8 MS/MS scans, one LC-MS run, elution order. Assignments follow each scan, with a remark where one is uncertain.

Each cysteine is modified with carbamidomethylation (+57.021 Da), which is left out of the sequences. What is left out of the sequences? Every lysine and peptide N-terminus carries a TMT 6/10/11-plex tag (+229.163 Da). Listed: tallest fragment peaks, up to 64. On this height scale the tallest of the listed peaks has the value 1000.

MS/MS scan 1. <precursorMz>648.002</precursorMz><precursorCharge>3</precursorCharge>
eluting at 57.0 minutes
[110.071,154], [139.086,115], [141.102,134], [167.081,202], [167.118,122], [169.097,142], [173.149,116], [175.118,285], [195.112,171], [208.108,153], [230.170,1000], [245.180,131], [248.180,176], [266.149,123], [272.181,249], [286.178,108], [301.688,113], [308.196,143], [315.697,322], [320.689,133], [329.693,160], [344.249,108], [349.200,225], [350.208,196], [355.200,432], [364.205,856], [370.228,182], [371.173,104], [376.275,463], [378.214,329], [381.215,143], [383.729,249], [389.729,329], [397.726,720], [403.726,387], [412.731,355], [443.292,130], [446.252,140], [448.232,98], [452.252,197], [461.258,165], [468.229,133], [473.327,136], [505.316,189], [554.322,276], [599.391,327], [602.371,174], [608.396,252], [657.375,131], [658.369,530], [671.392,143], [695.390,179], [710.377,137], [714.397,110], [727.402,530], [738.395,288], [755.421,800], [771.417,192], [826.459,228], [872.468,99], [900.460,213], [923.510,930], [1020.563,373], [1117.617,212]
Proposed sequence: RGQS[Phospho]SPPPAPPICLR (0.75) or RGQSS[Phospho]PPPAPPICLR (0.25)
Too few site-determining ions to place the modification firmly.
Precursor neutral mass: 1940.984 Da
Fragment assignments (top candidate):
int PA-CO: 141.102
int PP-CO: 167.118
int PA: 169.097
y1: 175.118
int PP: 195.112
intact tag: 230.170
int PPA: 266.149
b3(2+): 286.178
int PPI: 308.196
b4-H3PO4(2+): 320.689
b5-H3PO4(2+): 364.205
int PIC: 371.173
y6(2+): 378.214
b6-H3PO4(2+): 412.731
b2: 443.292
y3: 448.232
b7-H3PO4(2+): 461.258
int PPIC: 468.229
b3-NH3: 554.322
y5: 658.369
b5-H3PO4: 727.402
y6-NH3: 738.395
y6: 755.421
y7: 826.459
y8: 923.510
y9: 1020.563
y10: 1117.617

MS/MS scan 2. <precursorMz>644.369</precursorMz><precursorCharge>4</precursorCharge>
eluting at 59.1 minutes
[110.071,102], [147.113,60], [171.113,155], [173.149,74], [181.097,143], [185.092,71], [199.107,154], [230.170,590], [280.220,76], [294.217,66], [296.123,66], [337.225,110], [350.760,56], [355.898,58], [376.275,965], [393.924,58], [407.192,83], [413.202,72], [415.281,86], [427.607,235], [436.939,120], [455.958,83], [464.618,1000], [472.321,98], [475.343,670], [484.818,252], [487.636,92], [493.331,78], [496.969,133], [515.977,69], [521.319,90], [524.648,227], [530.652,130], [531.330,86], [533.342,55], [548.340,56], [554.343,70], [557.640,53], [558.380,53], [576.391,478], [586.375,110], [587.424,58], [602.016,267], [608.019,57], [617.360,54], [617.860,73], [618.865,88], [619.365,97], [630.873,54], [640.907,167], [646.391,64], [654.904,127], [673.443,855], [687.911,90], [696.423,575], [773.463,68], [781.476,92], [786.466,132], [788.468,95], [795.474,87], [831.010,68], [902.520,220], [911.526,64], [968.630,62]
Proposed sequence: KLERPPET[Phospho]PTVDPTVK (0.98)
Formula: C104[13C]12H196N24[15N]3O35P
Monoisotopic mass: 2573.4438 Da
Intensity explained: 58%
Precursor neutral mass: 2573.447 Da
Order not shown by the fragments: T8-V11
Fragment assignments:
int PT-CO: 171.113
int PT-H2O: 181.097
int PT: 199.107
intact tag: 230.170
b1(2+): 294.217
y4(2+): 337.225
b2(2+): 350.760
y1: 376.275
b6(3+): 393.924
int PTVD: 413.202
b3(2+): 415.281
b7(3+): 436.939
y2: 475.343
b4-NH3(2+): 484.818
b4(2+): 493.331
b5-NH3(2+): 533.342
y3-H2O: 558.380
y3: 576.391
b1: 587.424
b7-NH3(2+): 646.391
b7(2+): 654.904
y4: 673.443
b8-H3PO4(2+): 696.423
y5: 788.468
b10-H3PO4(2+): 795.474
b12-H3PO4(2+): 902.520
b4-NH3: 968.630

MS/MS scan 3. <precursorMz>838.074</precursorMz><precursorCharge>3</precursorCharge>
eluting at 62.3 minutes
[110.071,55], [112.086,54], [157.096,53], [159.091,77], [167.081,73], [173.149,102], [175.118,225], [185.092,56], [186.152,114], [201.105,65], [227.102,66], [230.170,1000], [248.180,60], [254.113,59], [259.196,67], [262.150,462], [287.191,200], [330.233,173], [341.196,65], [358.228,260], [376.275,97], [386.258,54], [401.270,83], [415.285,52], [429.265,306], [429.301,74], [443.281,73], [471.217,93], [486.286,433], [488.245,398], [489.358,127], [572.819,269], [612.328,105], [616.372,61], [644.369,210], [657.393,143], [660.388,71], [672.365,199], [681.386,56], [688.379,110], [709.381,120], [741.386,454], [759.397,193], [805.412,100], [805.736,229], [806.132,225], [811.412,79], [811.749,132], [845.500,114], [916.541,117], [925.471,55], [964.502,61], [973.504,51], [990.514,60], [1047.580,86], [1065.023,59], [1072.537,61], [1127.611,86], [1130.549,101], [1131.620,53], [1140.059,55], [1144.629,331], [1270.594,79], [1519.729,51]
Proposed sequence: GAAGWSPS[Phospho]SSGNPMAKPESR (0.40) or GAAGWSPSSS[Phospho]GNPMAKPESR (0.30) or GAAGWSPSS[Phospho]SGNPMAKPESR (0.20) or GAAGWS[Phospho]PSSSGNPMAKPESR (0.10)
Too few site-determining ions to place the modification firmly.
Precursor neutral mass: 2511.200 Da
Fragment assignments (top candidate):
imm(R-NH3): 112.086
int SP-CO: 157.096
imm(W): 159.091
int SP-H2O: 167.081
y1: 175.118
int SP: 185.092
int PE: 227.102
intact tag: 230.170
a1: 259.196
y2: 262.150
b1: 287.191
a2: 330.233
b2: 358.228
a3: 401.270
b3: 429.265
int AK: 429.301
y4-NH3: 471.217
b4: 486.286
y4: 488.245
y8(2+): 572.819
a5: 644.369
int PMAK: 657.393
b5: 672.365
b6-H2O: 741.386
b6: 759.397
p-H3PO4(3+): 805.412
y5: 845.500
y6: 916.541
b8-H3PO4: 925.471
y7: 1047.580
y8-NH3: 1127.611
y8: 1144.629
b12-H3PO4: 1270.594

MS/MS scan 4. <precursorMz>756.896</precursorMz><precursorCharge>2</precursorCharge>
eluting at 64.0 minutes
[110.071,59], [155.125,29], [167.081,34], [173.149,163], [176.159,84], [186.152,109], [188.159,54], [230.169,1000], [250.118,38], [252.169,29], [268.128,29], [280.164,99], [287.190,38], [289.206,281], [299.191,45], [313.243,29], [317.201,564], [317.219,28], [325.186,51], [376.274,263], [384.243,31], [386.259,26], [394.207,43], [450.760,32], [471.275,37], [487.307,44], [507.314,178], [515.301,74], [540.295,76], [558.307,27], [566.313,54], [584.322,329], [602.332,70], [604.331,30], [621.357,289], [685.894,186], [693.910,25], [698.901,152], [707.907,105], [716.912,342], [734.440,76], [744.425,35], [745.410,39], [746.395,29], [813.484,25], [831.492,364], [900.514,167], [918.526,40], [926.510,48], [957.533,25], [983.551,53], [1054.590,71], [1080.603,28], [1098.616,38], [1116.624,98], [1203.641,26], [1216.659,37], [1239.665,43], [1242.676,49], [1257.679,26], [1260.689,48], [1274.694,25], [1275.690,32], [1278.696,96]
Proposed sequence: SPTS[Phospho]PLNMK (0.99)
Formula: C57[13C]8H112N13[15N]2O21PS
Monoisotopic mass: 1511.7825 Da
Intensity explained: 58%
Precursor neutral mass: 1511.777 Da
Order not shown by the fragments: P2-T3
Fragment assignments:
intact tag: 230.169
a1: 289.206
b1: 317.201
int PLN: 325.186
y1: 376.274
a2: 386.259
y6-H3PO4(2+): 450.760
a3: 487.307
y2: 507.314
b3: 515.301
b4-H3PO4: 584.322
y3-NH3: 604.331
y3: 621.357
p-H3PO4(2+): 707.907
y4: 734.440
y5: 831.492
y6-H3PO4: 900.514
y8-H3PO4: 1098.616

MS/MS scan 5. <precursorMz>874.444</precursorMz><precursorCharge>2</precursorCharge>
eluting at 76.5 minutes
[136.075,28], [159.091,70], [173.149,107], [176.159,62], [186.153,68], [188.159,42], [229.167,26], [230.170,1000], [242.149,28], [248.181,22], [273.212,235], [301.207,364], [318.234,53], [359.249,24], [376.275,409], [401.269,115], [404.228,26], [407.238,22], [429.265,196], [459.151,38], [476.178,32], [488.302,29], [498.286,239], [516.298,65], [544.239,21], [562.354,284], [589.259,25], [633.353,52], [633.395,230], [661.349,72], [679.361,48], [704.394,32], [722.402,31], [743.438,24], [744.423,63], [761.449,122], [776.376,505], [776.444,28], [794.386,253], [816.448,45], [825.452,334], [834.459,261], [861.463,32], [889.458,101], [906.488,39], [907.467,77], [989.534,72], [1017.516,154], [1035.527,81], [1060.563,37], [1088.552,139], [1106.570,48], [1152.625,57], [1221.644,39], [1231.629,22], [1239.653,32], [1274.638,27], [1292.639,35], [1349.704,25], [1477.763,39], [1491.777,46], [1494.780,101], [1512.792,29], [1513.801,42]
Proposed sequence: AQS[Phospho]YDIQAWK (0.99)
Formula: C71[13C]8H121N16[15N]2O24P
Monoisotopic mass: 1746.8748 Da
Intensity explained: 70%
Precursor neutral mass: 1746.873 Da
Order not shown by the fragments: Y4-I6
Fragment assignments:
imm(Y): 136.075
imm(W): 159.091
intact tag: 230.170
int IQ: 242.149
a1: 273.212
b1: 301.207
y1-NH3: 359.249
y1: 376.275
a2: 401.269
b2: 429.265
b3-H3PO4: 498.286
y2: 562.354
y3: 633.395
b4-H3PO4: 661.349
y4-H2O: 743.438
y4-NH3: 744.423
y4: 761.449
b5-H3PO4: 776.376
p-H3PO4(2+): 825.452
b6-H3PO4: 889.458
b7-H3PO4: 1017.516
b8-H3PO4: 1088.552
y7: 1152.625
y8-H3PO4: 1221.644
b9-H3PO4: 1274.638
y9-H3PO4: 1349.704

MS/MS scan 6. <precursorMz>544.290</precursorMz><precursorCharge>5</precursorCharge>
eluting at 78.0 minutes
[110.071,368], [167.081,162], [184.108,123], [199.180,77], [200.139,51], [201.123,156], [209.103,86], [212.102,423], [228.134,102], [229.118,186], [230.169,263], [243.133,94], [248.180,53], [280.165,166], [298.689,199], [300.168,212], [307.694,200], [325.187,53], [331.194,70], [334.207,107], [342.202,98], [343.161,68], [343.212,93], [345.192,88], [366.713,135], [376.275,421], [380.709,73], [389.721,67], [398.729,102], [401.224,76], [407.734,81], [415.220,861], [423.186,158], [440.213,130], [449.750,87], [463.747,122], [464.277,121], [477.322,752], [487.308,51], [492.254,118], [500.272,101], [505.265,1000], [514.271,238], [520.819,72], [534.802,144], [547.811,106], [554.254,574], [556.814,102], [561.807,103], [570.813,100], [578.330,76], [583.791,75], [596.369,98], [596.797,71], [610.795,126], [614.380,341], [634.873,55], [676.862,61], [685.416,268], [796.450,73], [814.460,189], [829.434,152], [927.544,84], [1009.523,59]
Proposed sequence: SRESAS[Phospho]PTIPNLDLLEAHTK (0.99)
Formula: C109[13C]8H196N29[15N]2O40P
Monoisotopic mass: 2716.4203 Da
Intensity explained: 71%
Precursor neutral mass: 2716.414 Da
Order not shown by the fragments: S1-S4, S6-N11
Fragment assignments:
imm(H): 110.071
int PN-CO: 184.108
int NL-CO: 200.139
int LD-CO: 201.123
int AH: 209.103
int PN: 212.102
int NL: 228.134
int LD: 229.118
intact tag: 230.169
int LE: 243.133
y3-H2O(2+): 298.689
y3(2+): 307.694
int IPN: 325.187
y4-H2O(2+): 334.207
int LDL: 342.202
int NLD: 343.161
y4(2+): 343.212
b4(2+): 345.192
y1: 376.275
b5(2+): 380.709
y5-H2O(2+): 398.729
y5(2+): 407.734
b6-H3PO4(2+): 415.220
int PNLD: 440.213
b7-H3PO4(2+): 463.747
y6(2+): 464.277
y2: 477.322
b8-H3PO4(2+): 514.271
y7(2+): 520.819
b8-H2O(2+): 554.254
b9-H3PO4(2+): 570.813
y8(2+): 578.330
y3-H2O: 596.369
b9-H2O(2+): 610.795
y3: 614.380
y9(2+): 634.873
y4: 685.416
y5-H2O: 796.450
y5: 814.460
b6-H3PO4: 829.434
y6: 927.544

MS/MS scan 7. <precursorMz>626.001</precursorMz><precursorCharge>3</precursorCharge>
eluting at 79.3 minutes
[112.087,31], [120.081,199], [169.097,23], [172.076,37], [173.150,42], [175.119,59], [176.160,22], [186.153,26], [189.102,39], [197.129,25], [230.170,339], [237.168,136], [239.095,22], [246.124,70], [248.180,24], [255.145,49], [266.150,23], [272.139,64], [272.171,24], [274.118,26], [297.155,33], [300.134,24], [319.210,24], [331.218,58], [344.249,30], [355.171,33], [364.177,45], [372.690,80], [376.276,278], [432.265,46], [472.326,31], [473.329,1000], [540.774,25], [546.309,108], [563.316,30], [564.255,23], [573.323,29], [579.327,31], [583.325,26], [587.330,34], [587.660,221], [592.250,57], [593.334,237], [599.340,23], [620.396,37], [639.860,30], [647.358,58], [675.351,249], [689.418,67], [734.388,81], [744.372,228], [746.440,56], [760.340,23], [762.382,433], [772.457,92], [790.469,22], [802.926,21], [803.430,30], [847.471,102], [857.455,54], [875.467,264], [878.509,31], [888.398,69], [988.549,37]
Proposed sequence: TTNESLLTS[Phospho]FPK (0.80) or TTNESLLT[Phospho]SFPK (0.15)
Too few site-determining ions to place the modification firmly.
Precursor neutral mass: 1874.981 Da
Fragment assignments (top candidate):
imm(F): 120.081
intact tag: 230.170
y2(2+): 237.168
b1: 331.218
y1: 376.276
b2: 432.265
y2: 473.329
b3: 546.309
y3: 620.396
a4: 647.358
b4: 675.351
y4-H3PO4: 689.418
a5: 734.388
b5-H2O: 744.372
b5: 762.382
y5-H3PO4: 790.469
a6: 847.471
b6-H2O: 857.455
b6: 875.467
b7: 988.549

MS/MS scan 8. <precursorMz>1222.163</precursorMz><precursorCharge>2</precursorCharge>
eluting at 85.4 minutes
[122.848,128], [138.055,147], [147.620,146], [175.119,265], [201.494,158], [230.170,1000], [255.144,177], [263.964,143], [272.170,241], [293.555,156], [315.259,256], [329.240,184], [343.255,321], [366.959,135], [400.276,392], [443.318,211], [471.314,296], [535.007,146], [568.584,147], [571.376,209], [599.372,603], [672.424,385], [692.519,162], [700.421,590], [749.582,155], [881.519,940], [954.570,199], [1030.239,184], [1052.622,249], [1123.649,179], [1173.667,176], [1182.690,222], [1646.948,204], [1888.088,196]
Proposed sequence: LGAQTPVGVST[Phospho]LEPGQTLLPR (0.70) or LGAQTPVGVS[Phospho]TLEPGQTLLPR (0.30)
Too few site-determining ions to place the modification firmly.
Precursor neutral mass: 2442.311 Da
Fragment assignments (top candidate):
y1: 175.119
intact tag: 230.170
y2-NH3: 255.144
y2: 272.170
a1: 315.259
b1: 343.255
b2: 400.276
a3: 443.318
b3: 471.314
a4: 571.376
b4: 599.372
a5: 672.424
b5: 700.421
y8: 881.519
b9: 1052.622
y10: 1123.649

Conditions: Sample organism: Homo sapiens. The study asks how pancreatic cancer cells adapt to pharmacologic inhibition of the amino acid transporter LAT1. MIA PaCa-2 cells were treated with the LAT1 inhibitor JPH203, and a second experiment combined it with the AKT inhibitor MK-2206. Each experiment is one TMT-multiplexed set: the phosphoproteomics set was enriched by IMAC and run as several fractions, and the combination set was run as two runs. Protein digestion was performed with trypsin. Note that the instrument was Q Exactive.